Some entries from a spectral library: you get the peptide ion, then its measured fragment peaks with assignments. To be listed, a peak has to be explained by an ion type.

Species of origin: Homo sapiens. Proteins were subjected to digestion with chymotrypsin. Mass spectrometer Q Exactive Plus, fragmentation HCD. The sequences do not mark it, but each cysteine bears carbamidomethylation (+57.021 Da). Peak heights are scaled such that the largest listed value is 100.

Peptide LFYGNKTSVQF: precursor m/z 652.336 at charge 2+
101.071 (14) immonium Q
120.081 (87) immonium F
136.075 (24) immonium Y
166.086 (24) y1
221.091 (4) internal YG
228.134 (7) internal VQ
233.164 (100) a2
243.144 (3) internal NK
261.159 (39) b2
276.134 (30) y2-18
277.117 (25) y2-17
283.142 (10) internal FY-28
294.145 (11) y2
300.166 (2) internal GNK
311.138 (3) internal FY
335.134 (5) internal YGN
463.228 (7) b4-18
709.384 (3) y6
723.381 (3) b6
823.432 (5) y7
824.423 (4) b7
863.417 (4) y8-17
880.448 (14) y8
893.447 (4) b8-18
894.435 (2) b8-17
911.460 (6) b8
992.516 (6) b9-18
1010.525 (6) b9
1026.495 (8) y9-17
1043.512 (21) y9
ID confidence: 0.99

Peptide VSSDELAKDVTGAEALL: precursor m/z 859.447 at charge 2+
102.055 (44) immonium E
132.102 (26) y1
169.097 (26) b2-18
187.108 (41) b2
230.114 (30) internal TGA
245.186 (100) y2
258.109 (55) internal GAE
272.124 (25) internal AEA
329.145 (37) internal GAEA
359.156 (37) internal TGAE
631.291 (32) b6
637.317 (51) b13^2+
701.839 (76) b14^2+
945.452 (35) b9
1044.524 (47) b10
1145.565 (38) b11
1273.626 (33) b13
ID confidence: 0.99